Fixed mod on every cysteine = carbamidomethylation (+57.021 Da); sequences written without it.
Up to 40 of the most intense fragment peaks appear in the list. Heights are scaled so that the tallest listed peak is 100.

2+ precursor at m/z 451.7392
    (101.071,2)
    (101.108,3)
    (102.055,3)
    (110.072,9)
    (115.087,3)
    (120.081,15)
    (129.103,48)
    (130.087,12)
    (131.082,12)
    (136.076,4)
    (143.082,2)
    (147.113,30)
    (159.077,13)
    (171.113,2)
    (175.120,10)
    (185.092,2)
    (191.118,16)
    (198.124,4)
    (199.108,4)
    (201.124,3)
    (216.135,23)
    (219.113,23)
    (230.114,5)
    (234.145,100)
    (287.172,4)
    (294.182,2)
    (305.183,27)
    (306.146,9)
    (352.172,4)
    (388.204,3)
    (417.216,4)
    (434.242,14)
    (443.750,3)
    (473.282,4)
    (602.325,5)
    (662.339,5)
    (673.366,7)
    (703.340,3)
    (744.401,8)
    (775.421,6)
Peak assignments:
m/z 101.071: immonium Q
m/z 102.055: immonium E
m/z 131.082: a2
m/z 159.077: b2
m/z 175.120: y1
m/z 230.114: b3
m/z 473.282: y4
m/z 602.325: y5
m/z 673.366: y6
m/z 744.401: y7
Putative peptide: SAAAEQAVR
How sure: 0.90
PTMs: none; Formula: C36H63N13O14; Theoretical neutral mass: 901.4617 Da; Mass error: +2.3 ppm; Share of listed intensity explained: 15%; Bonds covered: 5 of 8; From protein: DRBM domain-containing protein (101741377, A0A8R2CA53); Organism: Bombyx mori

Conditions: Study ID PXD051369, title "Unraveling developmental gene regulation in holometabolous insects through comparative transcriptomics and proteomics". Sample from Bombyx mori. Proteins were subjected to digestion with trypsin. For these measurements the instrument was Orbitrap Exploris 480 and fragmentation was done by HCD.